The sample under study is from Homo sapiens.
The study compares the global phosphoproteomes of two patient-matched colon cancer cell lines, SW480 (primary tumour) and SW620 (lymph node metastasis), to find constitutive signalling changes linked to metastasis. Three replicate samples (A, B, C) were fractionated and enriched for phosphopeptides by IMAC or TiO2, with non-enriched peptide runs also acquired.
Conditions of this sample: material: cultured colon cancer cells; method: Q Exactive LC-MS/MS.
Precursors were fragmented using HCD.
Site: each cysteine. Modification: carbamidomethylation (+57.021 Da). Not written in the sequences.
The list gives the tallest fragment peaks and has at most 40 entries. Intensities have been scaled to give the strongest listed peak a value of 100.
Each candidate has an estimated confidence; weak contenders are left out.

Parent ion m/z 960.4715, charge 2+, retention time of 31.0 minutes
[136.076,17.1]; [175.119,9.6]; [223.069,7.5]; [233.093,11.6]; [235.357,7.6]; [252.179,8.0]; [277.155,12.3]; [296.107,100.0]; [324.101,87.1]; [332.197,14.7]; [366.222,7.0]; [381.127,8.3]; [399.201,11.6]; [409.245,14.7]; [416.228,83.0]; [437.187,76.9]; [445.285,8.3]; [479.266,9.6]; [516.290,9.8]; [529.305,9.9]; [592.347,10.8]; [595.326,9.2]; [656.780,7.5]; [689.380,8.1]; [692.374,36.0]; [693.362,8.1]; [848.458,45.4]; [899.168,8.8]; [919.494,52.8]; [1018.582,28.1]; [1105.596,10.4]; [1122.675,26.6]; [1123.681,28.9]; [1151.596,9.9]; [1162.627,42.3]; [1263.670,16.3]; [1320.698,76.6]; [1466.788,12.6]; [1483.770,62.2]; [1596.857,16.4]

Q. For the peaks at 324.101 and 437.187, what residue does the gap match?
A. Peak-to-peak difference 113.086; matches leucine or isoleucine (L/I), residue mass 113.084.

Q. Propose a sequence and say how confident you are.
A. {"CYLYGTGSVAGVYLPGSR": 0.99}

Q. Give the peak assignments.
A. [(136.076, "imm Y"), (175.119, "y1"), (277.155, "int. YL"), (296.107, "a2"), (324.101, "b2"), (399.201, "y4-NH3"), (416.228, "y4"), (437.187, "b3"), (529.305, "y5"), (692.374, "y6"), (848.458, "y8"), (919.494, "y9"), (1018.582, "y10"), (1105.596, "y11"), (1162.627, "y12"), (1263.670, "y13"), (1320.698, "y14"), (1483.770, "y15"), (1596.857, "y16")]

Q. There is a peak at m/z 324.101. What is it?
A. m/z 324.101 is due to b2, that is, the first 2 residues (CY), charge 1+.

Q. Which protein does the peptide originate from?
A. Plectin (PLEC, Q15149), residues 3821 to 3838.